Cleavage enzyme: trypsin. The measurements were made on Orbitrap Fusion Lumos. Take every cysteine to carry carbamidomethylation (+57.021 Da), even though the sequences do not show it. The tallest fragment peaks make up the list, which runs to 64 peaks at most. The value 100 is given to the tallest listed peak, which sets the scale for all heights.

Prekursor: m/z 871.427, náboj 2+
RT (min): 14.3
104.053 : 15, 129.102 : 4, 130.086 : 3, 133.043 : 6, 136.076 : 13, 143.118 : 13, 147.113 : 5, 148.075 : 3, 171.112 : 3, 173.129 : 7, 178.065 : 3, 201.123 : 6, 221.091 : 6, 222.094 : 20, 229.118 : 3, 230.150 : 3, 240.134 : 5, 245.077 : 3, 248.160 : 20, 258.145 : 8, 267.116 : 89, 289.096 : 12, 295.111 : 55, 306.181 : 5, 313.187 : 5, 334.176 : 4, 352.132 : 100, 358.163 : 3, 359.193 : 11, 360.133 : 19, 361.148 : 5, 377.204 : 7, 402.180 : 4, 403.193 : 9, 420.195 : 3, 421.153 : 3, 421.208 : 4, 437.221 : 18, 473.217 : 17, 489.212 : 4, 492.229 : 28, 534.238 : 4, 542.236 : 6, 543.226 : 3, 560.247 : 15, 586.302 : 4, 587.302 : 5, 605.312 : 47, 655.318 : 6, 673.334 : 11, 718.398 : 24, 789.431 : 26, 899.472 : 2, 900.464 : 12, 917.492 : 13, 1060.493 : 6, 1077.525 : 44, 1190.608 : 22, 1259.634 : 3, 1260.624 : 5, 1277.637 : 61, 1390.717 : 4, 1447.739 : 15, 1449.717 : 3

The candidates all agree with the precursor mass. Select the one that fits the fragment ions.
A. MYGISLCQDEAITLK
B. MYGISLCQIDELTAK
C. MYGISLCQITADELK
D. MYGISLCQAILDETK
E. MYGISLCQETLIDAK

The peptide is MYGISLCQAILDETK (D). Matched ions (b and y): 10 for A, 10 for B, 10 for C, 15 for D and 10 for E.

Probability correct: 0.99
What each peak is:
* 147.113 = y1
* 248.160 = y2
* 377.204 = y3
* 492.229 = y4
* 605.312 = y5
* 718.398 = y6
* 789.431 = y7
* 917.492 = y8
* 1077.525 = y9
* 1190.608 = y10
* 1277.637 = y11
* 1390.717 = y12
* 1447.739 = y13
* 295.111 = b2
* 352.132 = b3
* 129.102 = y1-H2O
* 130.086 = y1-NH3
* 230.150 = y2-H2O
* 359.193 = y3-H2O
* 587.302 = y5-H2O
* 900.464 = y8-NH3
* 1060.493 = y9-NH3
* 1259.634 = y11-H2O
* 534.238 = b5-H2O
* 267.116 = a2
* 143.118 = int GI-CO
* 171.112 = int GI
* 173.129 = int IS-CO
* 201.123 = int IS
* 221.091 = int YG
* 229.118 = int LD
* 240.134 = int GIS-H2O
* 245.077 = int DE
* 258.145 = int GIS
* 289.096 = int CQ
* 313.187 = int QAI
* 334.176 = int YGI
* 360.133 = int CQA
* 402.180 = int LCQ
* 421.208 = int YGIS
* 473.217 = int LCQA
* 489.212 = int SLCQ
* 104.053 = immonium M
* 133.043 = immonium C(cam)
* 136.076 = immonium Y